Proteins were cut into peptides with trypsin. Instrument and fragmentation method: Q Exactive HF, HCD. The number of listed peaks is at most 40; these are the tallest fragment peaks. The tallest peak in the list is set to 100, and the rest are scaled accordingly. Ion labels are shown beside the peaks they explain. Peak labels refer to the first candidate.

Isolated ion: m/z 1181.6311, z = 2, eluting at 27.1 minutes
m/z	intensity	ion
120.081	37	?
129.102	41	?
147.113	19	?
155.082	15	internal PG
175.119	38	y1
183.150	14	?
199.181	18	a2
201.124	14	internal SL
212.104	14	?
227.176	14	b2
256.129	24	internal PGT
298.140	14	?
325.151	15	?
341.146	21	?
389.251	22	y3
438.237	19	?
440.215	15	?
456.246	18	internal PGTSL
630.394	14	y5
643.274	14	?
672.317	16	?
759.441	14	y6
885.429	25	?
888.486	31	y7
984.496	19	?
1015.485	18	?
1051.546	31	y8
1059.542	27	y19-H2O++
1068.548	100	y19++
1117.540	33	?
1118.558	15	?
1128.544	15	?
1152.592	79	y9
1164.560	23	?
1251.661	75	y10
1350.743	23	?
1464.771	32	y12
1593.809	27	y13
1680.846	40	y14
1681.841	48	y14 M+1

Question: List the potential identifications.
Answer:
* LLPGTSLSENVVTYEEQILTR, probability 0.99

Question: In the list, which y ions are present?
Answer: y1, y3, y5, y6, y7, y8, y9, y10, y12, y13, y14 and y19.

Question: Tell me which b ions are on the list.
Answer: b2.

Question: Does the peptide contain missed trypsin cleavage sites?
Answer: No missed cleavages.

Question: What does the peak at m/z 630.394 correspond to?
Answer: For m/z 630.394, the assignment is y5: the last 5 residues (QILTR), charge 1+.